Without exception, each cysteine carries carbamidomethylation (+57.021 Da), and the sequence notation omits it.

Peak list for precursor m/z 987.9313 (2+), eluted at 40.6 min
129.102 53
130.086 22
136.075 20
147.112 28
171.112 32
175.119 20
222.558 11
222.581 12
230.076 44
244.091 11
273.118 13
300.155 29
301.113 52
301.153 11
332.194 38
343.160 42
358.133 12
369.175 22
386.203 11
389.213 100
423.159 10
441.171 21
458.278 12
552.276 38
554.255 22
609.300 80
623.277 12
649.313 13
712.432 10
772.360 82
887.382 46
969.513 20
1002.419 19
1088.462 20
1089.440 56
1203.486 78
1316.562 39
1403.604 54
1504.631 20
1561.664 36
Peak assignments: 147.112 y1; 332.194 y3; 389.213 y4; 552.276 y5; 609.300 y6; 772.360 y7; 887.382 y8; 1002.419 y9; 1089.440 y10; 1203.486 y11; 1316.562 y12; 1403.604 y13; 1504.631 y14; 1561.664 y15; 171.112 b2; 343.160 b4; 129.102 y1-18; 130.086 y1-17; 554.255 b7-18; 230.076 int GGD; 244.091 int GDA; 301.113 int GGDA; 136.075 immonium Y
Interpretation: IGGDAGTSLNSN[+0.9840]DYGYGGQK (90%); or IGGDAGTSLN[+0.9840]SNDYGYGGQK (5%)
The site of the modification is ambiguous.
Precursor error: -6.2 ppm | Protein's organism: Mus musculus | Precursor neutral mass: 1973.848 Da | Order not fixed by the main ion series: I1-G2, G3-D4, G18-Q19

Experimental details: The analysed material came from Mus musculus. Digested with trypsin. Instrument: Q Exactive HF; fragmentation: HCD.